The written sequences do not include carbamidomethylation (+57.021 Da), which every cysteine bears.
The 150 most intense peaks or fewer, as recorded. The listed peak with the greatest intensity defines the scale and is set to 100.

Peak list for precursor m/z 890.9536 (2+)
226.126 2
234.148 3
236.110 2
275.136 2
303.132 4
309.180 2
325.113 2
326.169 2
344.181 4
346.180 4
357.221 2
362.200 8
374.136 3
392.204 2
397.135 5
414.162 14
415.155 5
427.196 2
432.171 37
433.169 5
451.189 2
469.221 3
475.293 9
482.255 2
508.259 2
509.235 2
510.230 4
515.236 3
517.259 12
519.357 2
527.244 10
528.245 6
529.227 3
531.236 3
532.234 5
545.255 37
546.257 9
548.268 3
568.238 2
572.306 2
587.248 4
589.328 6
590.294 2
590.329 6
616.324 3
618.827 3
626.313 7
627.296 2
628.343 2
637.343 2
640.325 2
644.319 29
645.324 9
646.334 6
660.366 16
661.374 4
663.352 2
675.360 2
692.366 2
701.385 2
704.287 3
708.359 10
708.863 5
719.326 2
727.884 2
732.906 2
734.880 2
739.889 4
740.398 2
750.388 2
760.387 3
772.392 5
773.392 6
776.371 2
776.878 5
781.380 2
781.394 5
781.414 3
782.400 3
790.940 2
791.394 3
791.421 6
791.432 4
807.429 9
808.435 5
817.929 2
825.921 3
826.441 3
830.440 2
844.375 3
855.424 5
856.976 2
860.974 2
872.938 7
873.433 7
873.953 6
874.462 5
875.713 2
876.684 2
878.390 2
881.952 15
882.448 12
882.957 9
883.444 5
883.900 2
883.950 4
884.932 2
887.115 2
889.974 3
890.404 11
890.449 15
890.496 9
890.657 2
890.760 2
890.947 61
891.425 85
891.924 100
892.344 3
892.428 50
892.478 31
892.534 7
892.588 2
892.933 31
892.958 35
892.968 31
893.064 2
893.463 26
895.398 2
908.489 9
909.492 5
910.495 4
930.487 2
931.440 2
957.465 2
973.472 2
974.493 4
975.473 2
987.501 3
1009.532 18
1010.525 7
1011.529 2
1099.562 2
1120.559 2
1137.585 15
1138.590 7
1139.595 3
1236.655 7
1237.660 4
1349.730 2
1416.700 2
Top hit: NSTEIVQTTFANIQSK
Reliability: 99%
Next best: none in contention
Molecular formula: C76H125N21O28 | Theoretical neutral mass: 1779.9003 Da | Error: -4.3 ppm | Explained intensity: 34% | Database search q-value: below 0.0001 | Residues the ladder does not order: N1-T3, S15-K16
Fragment assignments:
234.148 → y2
362.200 → y3
475.293 → y4
589.328 → y5
660.366 → y6
807.429 → y7
908.489 → y8
1009.532 → y9
1137.585 → y10
1236.655 → y11
618.827 → y11^2
1349.730 → y12
675.360 → y12^2
739.889 → y13^2
303.132 → b3
432.171 → b4
545.255 → b5
644.319 → b6
772.392 → b7
974.493 → b9
572.306 → y5-NH3
1120.559 → y10-NH3
781.414 → y14-H2O^2
414.162 → b4-H2O
527.244 → b5-H2O
626.313 → b6-H2O
627.296 → b6-NH3
855.424 → b8-H2O
957.465 → b9-NH3
275.136 → a3
517.259 → a5
616.324 → a6
881.952 → precursor-H2O^2
326.169 → int. TEI-H2O
344.181 → int. TEI
528.245 → b5-H2O isotope
546.257 → b5 isotope
645.324 → b6 isotope
661.374 → y6 isotope
808.435 → y7 isotope
882.448 → precursor-H2O^2 isotope
882.957 → precursor-H2O^2 2nd isotope
909.492 → y8 isotope
910.495 → y8 2nd isotope
1138.590 → y10 isotope
1139.595 → y10 2nd isotope
1237.660 → y11 isotope

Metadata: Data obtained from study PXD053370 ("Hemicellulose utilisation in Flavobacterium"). The sample was taken from Flavobacterium sp. F52. The sample: strain: DSM2064 (UW101); material: whole cells; medium: minimal A medium with glucose. The peptides result from digestion with trypsin. Instrument used: Orbitrap Fusion.